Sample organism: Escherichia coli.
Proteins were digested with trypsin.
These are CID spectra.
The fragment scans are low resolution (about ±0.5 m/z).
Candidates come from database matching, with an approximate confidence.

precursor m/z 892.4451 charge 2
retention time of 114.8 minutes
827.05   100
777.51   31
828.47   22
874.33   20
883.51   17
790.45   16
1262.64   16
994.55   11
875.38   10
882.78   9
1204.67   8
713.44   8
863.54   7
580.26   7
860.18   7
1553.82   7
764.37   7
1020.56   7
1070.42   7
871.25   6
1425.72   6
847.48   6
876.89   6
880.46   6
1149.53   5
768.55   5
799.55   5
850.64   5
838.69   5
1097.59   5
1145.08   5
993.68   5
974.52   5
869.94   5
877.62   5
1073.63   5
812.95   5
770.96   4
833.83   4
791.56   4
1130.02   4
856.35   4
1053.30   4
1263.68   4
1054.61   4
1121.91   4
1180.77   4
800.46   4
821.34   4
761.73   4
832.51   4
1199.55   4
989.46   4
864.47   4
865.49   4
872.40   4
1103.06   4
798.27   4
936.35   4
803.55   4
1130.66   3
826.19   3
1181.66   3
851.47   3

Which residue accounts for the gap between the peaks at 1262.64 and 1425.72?
A residue mass of 163.06, that of tyrosine (Y), matches the observed gap of 163.08.

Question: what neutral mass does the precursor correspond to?
It is 1782.876 Da, since (m/z − 1.00728) × 2 gives that value.

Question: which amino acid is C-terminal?
Leucine or isoleucine (L/I).

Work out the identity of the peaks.
y6 = 764.37, y8 +TE = 994.55, y10 +PI = 1204.67, b5 = 580.26, b7 +PI = 790.45, b9 +TE = 1020.56, b10 +E = 1149.53, b11 +I = 1262.64, b12 +Y = 1425.72, b13 +Q = 1553.82, parent-H2O++ = 883.51, b7 isotope = 791.56, b11 isotope = 1263.68

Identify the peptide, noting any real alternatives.
FGVEM[+15.9949]PITEEIYQVL - secure, 99%

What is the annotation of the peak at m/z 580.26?
It is b5 at m/z 580.26: the first 5 residues (FGVEM), charge 1+.

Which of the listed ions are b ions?
b5, b7, b9, b10, b11, b12 and b13.